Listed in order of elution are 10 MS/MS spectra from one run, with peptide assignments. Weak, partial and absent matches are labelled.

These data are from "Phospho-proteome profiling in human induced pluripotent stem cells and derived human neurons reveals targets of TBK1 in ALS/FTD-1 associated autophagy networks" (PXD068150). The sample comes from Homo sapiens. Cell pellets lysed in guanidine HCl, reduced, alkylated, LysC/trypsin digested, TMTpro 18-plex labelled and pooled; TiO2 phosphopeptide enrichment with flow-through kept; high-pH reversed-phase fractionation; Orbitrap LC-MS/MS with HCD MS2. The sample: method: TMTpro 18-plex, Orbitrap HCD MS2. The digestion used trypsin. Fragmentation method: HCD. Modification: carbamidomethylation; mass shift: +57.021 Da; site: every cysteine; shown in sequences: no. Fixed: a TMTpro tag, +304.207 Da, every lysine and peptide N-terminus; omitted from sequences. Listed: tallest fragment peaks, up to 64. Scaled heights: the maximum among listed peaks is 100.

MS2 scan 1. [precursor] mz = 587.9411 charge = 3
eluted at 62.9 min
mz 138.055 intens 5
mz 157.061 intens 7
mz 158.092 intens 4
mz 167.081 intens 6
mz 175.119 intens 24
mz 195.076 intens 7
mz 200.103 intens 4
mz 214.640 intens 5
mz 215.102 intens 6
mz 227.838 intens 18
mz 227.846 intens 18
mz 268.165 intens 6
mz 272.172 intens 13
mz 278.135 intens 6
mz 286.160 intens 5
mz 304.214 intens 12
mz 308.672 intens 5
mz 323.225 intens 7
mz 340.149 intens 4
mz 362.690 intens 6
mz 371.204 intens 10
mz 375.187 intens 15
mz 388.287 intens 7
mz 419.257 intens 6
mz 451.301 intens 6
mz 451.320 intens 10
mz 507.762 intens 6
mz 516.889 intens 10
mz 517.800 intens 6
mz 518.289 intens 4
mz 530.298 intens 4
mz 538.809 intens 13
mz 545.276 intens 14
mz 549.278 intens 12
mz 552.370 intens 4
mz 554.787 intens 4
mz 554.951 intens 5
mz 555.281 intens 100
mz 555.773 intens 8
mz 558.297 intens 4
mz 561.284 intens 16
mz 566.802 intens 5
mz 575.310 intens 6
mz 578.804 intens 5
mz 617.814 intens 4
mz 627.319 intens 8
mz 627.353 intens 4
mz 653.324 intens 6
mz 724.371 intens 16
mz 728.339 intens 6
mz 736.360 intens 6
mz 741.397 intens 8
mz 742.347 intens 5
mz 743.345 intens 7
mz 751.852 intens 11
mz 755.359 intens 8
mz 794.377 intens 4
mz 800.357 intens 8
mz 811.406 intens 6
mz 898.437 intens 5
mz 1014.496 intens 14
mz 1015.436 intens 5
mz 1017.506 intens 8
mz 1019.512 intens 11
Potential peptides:
#1 NSS[+79.9663]SSSSPSERPR (55%)
#2 NS[+79.9663]SSSSSPSERPR (35%)
Ion assignments for the first candidate:
y1-NH3: 158.092
y1: 175.119
y3(2+): 214.640
y2: 272.172
y6-NH3(2+): 362.690
y6(2+): 371.204
b1: 419.257
prec-H3PO4(3+): 555.281
b3-H3PO4: 575.310
y5-NH3: 627.319
y6-NH3: 724.371
y6: 741.397
y7-NH3: 811.406
y8-NH3: 898.437

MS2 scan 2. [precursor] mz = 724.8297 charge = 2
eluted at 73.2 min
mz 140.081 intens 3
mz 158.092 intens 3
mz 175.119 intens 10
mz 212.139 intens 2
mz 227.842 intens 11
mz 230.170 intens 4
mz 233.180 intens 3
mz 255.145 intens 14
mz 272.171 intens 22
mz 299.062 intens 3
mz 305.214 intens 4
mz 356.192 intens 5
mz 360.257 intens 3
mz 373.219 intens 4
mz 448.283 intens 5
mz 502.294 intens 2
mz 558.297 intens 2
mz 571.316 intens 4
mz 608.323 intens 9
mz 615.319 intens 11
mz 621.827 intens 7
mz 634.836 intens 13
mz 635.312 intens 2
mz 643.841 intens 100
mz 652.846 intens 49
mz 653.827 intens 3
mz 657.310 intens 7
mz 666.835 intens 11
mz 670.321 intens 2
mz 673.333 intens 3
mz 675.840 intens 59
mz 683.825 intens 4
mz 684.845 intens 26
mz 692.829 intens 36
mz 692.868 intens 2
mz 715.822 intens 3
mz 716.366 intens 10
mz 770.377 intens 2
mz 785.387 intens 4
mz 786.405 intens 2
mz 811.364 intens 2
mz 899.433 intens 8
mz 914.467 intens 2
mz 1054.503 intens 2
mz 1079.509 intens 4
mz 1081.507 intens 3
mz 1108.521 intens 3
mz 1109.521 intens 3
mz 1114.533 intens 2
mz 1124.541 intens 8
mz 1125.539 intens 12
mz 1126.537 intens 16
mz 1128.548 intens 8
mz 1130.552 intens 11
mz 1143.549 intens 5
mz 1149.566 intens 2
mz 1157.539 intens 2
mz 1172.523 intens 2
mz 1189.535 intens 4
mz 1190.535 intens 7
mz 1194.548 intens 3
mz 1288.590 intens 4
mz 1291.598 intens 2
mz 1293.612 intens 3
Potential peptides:
#1 M[+15.9949]NS[+79.9663]TGGQTPR (98%)
Ion assignments:
y1-NH3: 158.092
y1: 175.119
y2-NH3: 255.145
y2: 272.171
whole tag: 305.214
y3-NH3: 356.192
y3: 373.219
b2-CH4SO: 502.294
y5: 558.297
y6: 615.319
b3-H3PO4: 635.312
prec-H3PO4(2+): 675.840
prec-CH4SO(2+): 692.829
prec-H2O(2+): 715.822
y7: 716.366
y8-H3PO4: 785.387
y9-H3PO4: 899.433
b8-H3PO4: 1079.509

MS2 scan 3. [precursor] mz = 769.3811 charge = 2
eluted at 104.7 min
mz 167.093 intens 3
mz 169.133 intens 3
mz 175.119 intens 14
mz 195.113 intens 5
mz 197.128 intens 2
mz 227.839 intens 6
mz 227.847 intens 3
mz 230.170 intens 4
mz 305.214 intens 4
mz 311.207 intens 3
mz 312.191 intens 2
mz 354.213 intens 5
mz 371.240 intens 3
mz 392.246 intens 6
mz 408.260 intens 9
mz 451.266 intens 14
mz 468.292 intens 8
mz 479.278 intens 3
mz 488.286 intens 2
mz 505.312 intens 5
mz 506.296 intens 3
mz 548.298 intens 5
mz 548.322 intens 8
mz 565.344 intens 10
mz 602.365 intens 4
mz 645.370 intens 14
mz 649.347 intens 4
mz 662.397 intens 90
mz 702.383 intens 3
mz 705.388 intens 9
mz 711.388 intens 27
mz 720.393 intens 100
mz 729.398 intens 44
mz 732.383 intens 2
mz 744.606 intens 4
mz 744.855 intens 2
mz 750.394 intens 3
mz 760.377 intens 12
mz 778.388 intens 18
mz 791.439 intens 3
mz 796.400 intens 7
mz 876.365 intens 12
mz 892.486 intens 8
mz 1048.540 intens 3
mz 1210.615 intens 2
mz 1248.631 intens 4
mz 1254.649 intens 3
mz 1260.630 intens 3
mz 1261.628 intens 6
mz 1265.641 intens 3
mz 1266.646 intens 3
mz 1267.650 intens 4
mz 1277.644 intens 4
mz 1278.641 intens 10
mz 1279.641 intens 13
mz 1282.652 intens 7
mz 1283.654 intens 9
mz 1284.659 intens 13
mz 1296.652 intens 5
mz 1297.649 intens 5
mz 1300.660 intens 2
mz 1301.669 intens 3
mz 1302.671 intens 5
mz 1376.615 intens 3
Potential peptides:
#1 SSS[+79.9663]TEPPPPVR (98%)
Ion assignments:
internal PV-CO: 169.133
y1: 175.119
internal PP: 195.113
internal PV: 197.128
whole tag: 305.214
y3-NH3: 354.213
y3: 371.240
b1: 392.246
y4-NH3: 451.266
y4: 468.292
b2: 479.278
internal PPPPV: 488.286
b3-H3PO4: 548.298
y5-NH3: 548.322
y5: 565.344
y6-NH3: 645.370
b4-H3PO4: 649.347
y6: 662.397
prec-H3PO4(2+): 720.393
prec-H2O(2+): 760.377
b5-H3PO4: 778.388
y7: 791.439
b5: 876.365
y8: 892.486
y10-H3PO4: 1048.540

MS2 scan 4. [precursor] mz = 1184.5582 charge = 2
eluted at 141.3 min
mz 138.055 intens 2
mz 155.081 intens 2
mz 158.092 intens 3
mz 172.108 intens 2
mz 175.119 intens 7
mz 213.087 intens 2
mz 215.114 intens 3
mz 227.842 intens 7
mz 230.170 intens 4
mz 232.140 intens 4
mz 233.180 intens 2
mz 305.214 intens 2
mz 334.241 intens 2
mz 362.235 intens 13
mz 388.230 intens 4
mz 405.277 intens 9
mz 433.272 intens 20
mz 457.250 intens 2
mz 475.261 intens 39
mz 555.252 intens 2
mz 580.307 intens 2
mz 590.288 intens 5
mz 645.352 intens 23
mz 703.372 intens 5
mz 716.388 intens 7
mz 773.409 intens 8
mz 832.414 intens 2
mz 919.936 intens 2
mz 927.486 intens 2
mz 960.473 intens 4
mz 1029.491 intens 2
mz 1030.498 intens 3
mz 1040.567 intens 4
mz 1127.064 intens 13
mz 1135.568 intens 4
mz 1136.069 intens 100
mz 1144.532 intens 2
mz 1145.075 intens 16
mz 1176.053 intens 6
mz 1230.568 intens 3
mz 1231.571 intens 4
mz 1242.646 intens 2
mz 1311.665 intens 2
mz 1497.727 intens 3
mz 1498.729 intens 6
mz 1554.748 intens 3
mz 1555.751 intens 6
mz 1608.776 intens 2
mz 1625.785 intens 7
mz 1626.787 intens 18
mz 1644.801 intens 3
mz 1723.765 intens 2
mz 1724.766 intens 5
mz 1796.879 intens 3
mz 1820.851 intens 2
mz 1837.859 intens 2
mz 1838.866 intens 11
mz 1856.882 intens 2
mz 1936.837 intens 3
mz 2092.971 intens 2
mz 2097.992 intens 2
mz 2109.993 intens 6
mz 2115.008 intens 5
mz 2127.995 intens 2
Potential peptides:
#1 GAPDAGPGLSNS[+79.9663]QELDSGVGR (55%)
#2 GAPDAGPGLS[+79.9663]NSQELDSGVGR (40%)
Ion assignments for the first candidate:
internal GP: 155.081
y1-NH3: 158.092
y1: 175.119
internal PD: 213.087
y2-NH3: 215.114
y2: 232.140
whole tag: 305.214
a1: 334.241
b1: 362.235
y4: 388.230
a2: 405.277
b2: 433.272
y5-H2O: 457.250
y5: 475.261
y6: 590.288
b4: 645.352
y7: 703.372
b5: 716.388
b6: 773.409
y8: 832.414
b8: 927.486
y9: 960.473
y10-H3PO4: 1029.491
y10-H3PO4+i: 1030.498
b9: 1040.567
prec-H3PO4(2+): 1135.568
prec-NH3(2+): 1176.053
y12-H3PO4: 1230.568
y12-H3PO4+i: 1231.571
y15-H3PO4: 1497.727
y16-H3PO4: 1554.748
y16-H3PO4+i: 1555.751
y17-H3PO4: 1625.785
y17: 1723.765
y19-H3PO4: 1837.859

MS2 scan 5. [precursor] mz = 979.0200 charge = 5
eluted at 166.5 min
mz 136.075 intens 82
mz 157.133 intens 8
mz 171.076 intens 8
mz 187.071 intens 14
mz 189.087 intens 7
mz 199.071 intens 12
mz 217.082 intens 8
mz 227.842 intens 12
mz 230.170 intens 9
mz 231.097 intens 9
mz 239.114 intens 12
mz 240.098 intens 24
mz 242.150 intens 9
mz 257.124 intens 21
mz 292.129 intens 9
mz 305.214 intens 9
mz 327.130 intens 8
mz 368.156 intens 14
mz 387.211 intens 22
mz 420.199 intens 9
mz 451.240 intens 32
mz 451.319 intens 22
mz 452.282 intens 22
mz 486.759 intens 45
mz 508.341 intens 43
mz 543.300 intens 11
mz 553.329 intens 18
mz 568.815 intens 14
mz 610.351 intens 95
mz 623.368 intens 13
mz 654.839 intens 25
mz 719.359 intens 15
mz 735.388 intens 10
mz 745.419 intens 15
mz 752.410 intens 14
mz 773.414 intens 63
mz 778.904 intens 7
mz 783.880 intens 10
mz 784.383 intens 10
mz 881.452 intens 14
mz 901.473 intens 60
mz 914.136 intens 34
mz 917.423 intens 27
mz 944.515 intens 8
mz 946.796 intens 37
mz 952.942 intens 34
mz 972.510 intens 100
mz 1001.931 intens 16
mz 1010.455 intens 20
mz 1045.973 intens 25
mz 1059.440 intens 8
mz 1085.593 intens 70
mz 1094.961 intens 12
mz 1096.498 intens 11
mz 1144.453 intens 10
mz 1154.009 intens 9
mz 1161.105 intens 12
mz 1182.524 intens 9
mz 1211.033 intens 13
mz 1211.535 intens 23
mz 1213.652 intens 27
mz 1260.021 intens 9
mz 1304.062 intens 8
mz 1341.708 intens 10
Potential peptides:
#1 FTGYQAIQQQSSSETEGEGGNTADAS[+79.9663]S[+79.9663]EEEGDRVEEDGK (90%)
Ion assignments:
immonium Y: 136.075
internal EG: 187.071
internal SE-CO: 189.087
internal SE-H2O: 199.071
internal SE: 217.082
internal ET: 231.097
internal IQ: 242.150
internal QQ: 257.124
internal YQ: 292.129
whole tag: 305.214
y1: 451.319
b1: 452.282
y2: 508.341
b2: 553.329
y7(2+): 568.815
b3: 610.351
y3: 623.368
y9(2+): 654.839
y10(2+): 719.359
y4-NH3: 735.388
a4: 745.419
y4: 752.410
b4: 773.414
y11(2+): 783.880
y11(2+)+i: 784.383
y5: 881.452
b5: 901.473
a6: 944.515
b6: 972.510
y15-H3PO4(2+): 1001.931
y16-H3PO4(2+): 1059.440
b7: 1085.593
y17-H3PO4(2+): 1094.961
b8: 1213.652
b9: 1341.708

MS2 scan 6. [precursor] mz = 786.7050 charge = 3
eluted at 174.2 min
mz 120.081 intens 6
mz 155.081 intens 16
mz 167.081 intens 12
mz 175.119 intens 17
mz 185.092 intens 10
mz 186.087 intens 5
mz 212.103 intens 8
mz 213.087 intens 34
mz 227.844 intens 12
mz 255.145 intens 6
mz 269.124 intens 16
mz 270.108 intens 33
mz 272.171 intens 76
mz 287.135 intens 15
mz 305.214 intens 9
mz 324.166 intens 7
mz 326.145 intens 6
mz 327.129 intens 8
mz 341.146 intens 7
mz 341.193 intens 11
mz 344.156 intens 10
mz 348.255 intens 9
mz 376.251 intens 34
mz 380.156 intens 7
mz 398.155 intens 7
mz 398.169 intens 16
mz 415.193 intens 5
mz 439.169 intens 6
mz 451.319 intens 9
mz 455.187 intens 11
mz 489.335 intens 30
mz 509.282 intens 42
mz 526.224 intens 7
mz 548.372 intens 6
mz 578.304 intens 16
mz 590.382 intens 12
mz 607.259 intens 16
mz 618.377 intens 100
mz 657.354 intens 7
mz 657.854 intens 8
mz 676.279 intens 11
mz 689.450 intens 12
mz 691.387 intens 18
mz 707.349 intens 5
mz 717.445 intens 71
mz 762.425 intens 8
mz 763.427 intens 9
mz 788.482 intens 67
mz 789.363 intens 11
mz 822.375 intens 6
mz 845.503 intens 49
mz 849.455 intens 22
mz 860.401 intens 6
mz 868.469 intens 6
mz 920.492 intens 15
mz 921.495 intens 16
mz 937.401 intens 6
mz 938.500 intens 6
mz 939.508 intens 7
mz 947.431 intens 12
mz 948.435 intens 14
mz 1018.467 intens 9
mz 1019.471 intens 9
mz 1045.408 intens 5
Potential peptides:
#1 ALEVAGPDGQASAIS[+79.9663]PAS[+79.9663]PR (99%)
Ion assignments:
internal GP: 155.081
y1: 175.119
internal PD-CO: 185.092
internal GQ: 186.087
internal PD: 213.087
y2-NH3: 255.145
internal QAS-H2O: 269.124
internal GPD: 270.108
y2: 272.171
internal QAS: 287.135
whole tag: 305.214
internal GPDG: 327.129
internal AGPD: 341.146
y3-H3PO4: 341.193
internal GQAS: 344.156
a1: 348.255
b1: 376.251
internal PDGQ: 398.169
y3: 439.169
b2: 489.335
y5-H3PO4: 509.282
a3: 590.382
y5: 607.259
b3: 618.377
y6-H3PO4: 676.279
a4: 689.450
b4: 717.445
b5: 788.482
y7-H3PO4: 789.363
b6: 845.503
y8-H3PO4: 860.401
y9-H3PO4: 947.431
y9-H3PO4+i: 948.435
y10-H3PO4: 1018.467
y10-H3PO4+i: 1019.471
y9: 1045.408

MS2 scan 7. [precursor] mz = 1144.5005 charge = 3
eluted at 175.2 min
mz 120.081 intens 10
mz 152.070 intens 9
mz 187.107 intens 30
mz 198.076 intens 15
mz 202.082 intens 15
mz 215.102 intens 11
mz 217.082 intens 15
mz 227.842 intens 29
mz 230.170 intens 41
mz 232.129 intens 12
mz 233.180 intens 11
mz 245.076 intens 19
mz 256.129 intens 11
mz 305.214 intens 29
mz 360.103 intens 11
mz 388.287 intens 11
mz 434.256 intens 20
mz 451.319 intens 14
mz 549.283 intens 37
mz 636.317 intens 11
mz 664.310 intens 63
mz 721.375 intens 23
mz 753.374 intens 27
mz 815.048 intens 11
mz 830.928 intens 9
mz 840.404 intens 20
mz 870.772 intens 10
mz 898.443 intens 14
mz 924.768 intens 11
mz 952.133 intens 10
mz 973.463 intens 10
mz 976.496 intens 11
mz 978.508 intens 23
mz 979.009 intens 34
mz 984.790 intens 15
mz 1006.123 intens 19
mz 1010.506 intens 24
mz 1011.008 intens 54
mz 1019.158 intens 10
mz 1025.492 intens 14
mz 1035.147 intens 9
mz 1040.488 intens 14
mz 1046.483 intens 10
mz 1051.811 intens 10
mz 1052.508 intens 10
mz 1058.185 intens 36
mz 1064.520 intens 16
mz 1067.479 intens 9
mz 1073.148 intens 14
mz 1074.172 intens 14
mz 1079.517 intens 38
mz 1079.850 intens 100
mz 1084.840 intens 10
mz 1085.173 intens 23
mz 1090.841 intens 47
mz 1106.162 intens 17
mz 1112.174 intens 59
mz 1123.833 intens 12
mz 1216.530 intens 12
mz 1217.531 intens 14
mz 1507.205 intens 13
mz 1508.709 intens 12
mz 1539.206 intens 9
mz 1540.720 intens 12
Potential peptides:
#1 EDDM[+15.9949]FKDFAARS[+79.9663]PSASITDEDS[+79.9663]NV (30%)
#2 EDDM[+15.9949]FKDFAARS[+79.9663]PSAS[+79.9663]ITDEDSNV (20%)
#3 EDDM[+15.9949]FKDFAARS[+79.9663]PS[+79.9663]ASITDEDSNV (20%)
#4 EDDM[+15.9949]FKDFAARS[+79.9663]PSASIT[+79.9663]DEDSNV (10%)
#5 none of these (20%)
Ion assignments for the first candidate:
immonium F: 120.081
y2-NH3: 215.102
y2: 232.129
whole tag: 305.214
b1: 434.256
b2: 549.283
a3: 636.317
b3: 664.310
b7(2+): 753.374
b12-H3PO4(2+): 1010.506
b12-H3PO4(2+)+i: 1011.008
y12-H3PO4: 1216.530
y12-H3PO4+i: 1217.531

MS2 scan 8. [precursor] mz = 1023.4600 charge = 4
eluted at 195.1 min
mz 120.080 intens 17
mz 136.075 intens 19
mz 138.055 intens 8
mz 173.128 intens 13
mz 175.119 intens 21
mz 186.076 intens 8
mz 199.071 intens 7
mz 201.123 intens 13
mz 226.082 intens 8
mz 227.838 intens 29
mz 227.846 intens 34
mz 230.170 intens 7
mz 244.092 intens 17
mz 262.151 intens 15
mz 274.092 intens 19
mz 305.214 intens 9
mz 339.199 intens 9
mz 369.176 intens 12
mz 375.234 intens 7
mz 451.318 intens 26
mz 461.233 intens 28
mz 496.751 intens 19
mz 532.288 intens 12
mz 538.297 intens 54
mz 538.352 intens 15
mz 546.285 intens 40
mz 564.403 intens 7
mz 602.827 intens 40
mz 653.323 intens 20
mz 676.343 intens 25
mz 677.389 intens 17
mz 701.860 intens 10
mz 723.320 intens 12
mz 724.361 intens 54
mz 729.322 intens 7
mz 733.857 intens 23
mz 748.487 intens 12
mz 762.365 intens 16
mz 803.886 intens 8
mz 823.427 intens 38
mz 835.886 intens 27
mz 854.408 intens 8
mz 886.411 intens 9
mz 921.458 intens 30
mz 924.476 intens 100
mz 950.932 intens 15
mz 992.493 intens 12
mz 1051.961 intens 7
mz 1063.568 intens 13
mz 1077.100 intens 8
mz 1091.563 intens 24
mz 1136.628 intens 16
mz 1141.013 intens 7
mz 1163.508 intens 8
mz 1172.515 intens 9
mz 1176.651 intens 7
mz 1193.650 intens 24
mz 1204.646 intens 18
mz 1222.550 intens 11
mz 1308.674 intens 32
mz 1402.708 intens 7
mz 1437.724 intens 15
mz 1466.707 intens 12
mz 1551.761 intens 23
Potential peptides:
#1 RTDEDAVLM[+15.9949]DGM[+15.9949]TESDTAS[+79.9663]VNENGLVTVADYISR (60%)
#2 RTDEDAVLM[+15.9949]DGM[+15.9949]TESDT[+79.9663]ASVNENGLVTVADYISR (25%)
#3 RTDEDAVLM[+15.9949]DGM[+15.9949]TES[+79.9663]DTASVNENGLVTVADYISR (5%)
Ion assignments for the first candidate:
immonium Y: 136.075
internal VT-CO: 173.128
y1: 175.119
internal VT: 201.123
internal NE-H2O: 226.082
internal NE: 244.092
y2: 262.151
whole tag: 305.214
b3(2+): 339.199
y3: 375.234
b5(2+): 461.233
b6(2+): 496.751
y4: 538.297
b7(2+): 546.285
b8(2+): 602.827
y5: 653.323
b9(2+): 676.343
b3: 677.389
y6: 724.361
b10(2+): 733.857
b11(2+): 762.365
y7: 823.427
b12(2+): 835.886
b13(2+): 886.411
b5: 921.458
y8: 924.476
b14(2+): 950.932
b6: 992.493
b16(2+): 1051.961
a7: 1063.568
b7: 1091.563
y10: 1136.628
b19-H3PO4(2+): 1172.515
a8: 1176.651
y11: 1193.650
b8: 1204.646
b10-CH4SO: 1402.708
b10: 1466.707

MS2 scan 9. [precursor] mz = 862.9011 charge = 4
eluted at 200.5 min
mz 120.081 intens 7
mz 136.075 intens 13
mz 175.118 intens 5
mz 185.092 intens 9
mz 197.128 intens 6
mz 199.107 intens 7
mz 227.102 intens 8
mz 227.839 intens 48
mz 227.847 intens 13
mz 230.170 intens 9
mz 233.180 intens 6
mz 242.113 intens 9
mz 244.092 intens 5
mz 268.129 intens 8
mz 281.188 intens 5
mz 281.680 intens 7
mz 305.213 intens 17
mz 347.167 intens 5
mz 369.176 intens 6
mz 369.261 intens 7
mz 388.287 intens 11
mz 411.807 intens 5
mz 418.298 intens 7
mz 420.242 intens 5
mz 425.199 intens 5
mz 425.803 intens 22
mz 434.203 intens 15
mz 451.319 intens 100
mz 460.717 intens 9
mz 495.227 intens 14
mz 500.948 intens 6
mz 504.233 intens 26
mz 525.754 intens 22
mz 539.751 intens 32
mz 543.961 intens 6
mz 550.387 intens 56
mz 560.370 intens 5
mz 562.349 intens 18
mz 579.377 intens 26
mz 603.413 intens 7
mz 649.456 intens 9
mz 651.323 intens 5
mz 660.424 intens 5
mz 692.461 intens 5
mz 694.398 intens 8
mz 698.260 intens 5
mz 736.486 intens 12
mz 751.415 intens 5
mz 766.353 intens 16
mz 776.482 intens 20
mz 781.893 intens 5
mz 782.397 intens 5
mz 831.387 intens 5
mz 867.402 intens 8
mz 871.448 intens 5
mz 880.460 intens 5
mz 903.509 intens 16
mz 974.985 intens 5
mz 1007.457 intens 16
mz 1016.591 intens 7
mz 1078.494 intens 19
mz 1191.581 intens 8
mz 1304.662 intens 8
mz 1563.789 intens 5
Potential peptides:
#1 DSGSDTAS[+79.9663]AIIPSTTPS[+79.9663]VDSDDESVVK (35%)
#2 DSGSDTAS[+79.9663]AIIPSTTPSVDS[+79.9663]DDESVVK (25%)
#3 DSGSDTAS[+79.9663]AIIPSTT[+79.9663]PSVDSDDESVVK (15%)
#4 DSGSDTAS[+79.9663]AIIPS[+79.9663]TTPSVDSDDESVVK (5%)
#5 none of these (20%)
Ion assignments for the first candidate:
whole tag: 305.213
b1: 420.242
y1: 451.319
y2: 550.387
y3: 649.456
b4: 651.323
y4: 736.486
b5: 766.353
y12-H3PO4(2+): 781.893
y12-H3PO4(2+)+i: 782.397
b6: 867.402
y16-H3PO4(2+): 974.985
b8-H3PO4: 1007.457
b9-H3PO4: 1078.494
b10-H3PO4: 1191.581
b11-H3PO4: 1304.662

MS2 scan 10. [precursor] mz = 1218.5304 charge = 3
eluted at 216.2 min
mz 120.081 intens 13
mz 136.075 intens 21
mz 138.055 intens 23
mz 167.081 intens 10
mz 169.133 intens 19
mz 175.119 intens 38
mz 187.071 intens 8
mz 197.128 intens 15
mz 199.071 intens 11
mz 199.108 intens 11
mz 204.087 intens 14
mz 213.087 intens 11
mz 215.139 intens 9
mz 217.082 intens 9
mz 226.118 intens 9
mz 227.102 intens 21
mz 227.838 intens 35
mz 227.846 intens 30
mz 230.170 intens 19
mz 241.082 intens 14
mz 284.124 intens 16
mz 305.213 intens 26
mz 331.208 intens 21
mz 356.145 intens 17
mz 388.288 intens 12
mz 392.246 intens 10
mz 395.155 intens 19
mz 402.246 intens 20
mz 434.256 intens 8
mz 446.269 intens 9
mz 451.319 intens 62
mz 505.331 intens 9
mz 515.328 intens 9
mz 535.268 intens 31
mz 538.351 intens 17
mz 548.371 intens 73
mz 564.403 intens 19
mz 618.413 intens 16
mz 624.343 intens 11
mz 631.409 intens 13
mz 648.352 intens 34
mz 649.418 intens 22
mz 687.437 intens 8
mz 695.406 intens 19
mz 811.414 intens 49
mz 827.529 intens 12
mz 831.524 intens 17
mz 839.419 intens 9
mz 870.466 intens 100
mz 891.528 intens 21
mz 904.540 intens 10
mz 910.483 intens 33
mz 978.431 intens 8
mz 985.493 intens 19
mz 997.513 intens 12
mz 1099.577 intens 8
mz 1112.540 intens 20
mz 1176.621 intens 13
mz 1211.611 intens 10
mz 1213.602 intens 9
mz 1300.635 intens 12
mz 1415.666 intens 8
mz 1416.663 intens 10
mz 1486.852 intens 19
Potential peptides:
#1 DDIYVSDVEDDGDDTS[+79.9663]LDSDLDPEELAGVR (60%)
#2 DDIYVSDVEDDGDDT[+79.9663]SLDSDLDPEELAGVR (35%)
Ion assignments for the first candidate:
immonium Y: 136.075
y1: 175.119
whole tag: 305.213
y3: 331.208
internal PEE: 356.145
a1: 392.246
y4: 402.246
y5: 515.328
b2: 535.268
b3: 648.352
b4: 811.414
y8: 870.466
b5: 910.483
y9: 985.493
b6: 997.513
b7: 1112.540
b8: 1211.611
y11: 1213.602
y12: 1300.635
y13: 1415.666
y13+i: 1416.663